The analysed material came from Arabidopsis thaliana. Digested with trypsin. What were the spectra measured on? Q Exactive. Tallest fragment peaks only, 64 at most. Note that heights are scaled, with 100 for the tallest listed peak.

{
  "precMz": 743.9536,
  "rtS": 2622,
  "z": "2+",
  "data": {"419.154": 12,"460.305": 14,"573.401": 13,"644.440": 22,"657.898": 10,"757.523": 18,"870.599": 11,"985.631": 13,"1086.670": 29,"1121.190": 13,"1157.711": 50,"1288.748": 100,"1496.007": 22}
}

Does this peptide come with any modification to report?
No, there is none to report.

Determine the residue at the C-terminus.
Residue: lysine (K).

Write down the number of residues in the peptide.
The peptide is 14 residues long.

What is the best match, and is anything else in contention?
VVMATDLLALTVLK (99%)

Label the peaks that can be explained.
y(4) (460.31), y(5) (573.40), y(6) (644.44), y(7) (757.52), y(8) (870.60), y(9) (985.63), y(10) (1086.67), y(11) (1157.71), y(12) (1288.75)